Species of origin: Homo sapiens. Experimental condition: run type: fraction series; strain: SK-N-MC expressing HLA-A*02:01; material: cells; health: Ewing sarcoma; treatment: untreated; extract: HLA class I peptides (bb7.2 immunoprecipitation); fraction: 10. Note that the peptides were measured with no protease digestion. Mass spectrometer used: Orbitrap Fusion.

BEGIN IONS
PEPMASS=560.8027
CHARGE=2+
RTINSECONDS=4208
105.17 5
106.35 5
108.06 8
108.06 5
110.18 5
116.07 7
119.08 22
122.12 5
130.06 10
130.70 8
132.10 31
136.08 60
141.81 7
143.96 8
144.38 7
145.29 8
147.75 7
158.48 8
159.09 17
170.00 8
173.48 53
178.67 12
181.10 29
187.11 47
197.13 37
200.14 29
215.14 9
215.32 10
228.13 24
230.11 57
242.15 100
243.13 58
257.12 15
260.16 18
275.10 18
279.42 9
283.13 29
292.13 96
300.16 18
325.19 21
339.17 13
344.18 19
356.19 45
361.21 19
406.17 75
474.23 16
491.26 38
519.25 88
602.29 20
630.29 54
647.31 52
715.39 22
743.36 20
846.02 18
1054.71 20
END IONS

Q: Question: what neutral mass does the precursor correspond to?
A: The expression (m/z − 1.00728) × 2 evaluates to 1119.591 Da.

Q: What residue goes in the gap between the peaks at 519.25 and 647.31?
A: The spacing comes out at 128.06. That corresponds to glutamine (Q), residue mass 128.06.

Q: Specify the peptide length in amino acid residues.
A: It has 9 residues.

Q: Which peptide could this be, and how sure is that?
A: YQNIQITQL
How sure: secure, 99%

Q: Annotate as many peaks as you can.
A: 132.10 y1 +L, 260.16 y2 +Q, 361.21 y3 +T, 292.13 b2 +YQ, 406.17 b3 +N, 519.25 b4 +I, 647.31 b5 +Q, 242.15 y2-H2O, 243.13 y2-NH3, 344.18 y3-NH3, 275.10 b2-NH3, 630.29 b5-NH3, 491.26 a4, 197.13 internal-IT-H2O, 200.14 internal-NI-CO, 215.14 internal-IT, 228.13 internal-NI, 230.11 internal-TQ, 356.19 internal-QNI, 136.08 immonium Y

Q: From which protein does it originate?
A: MAX gene-associated protein (MGA, Q8IWI9), residues 239 to 247.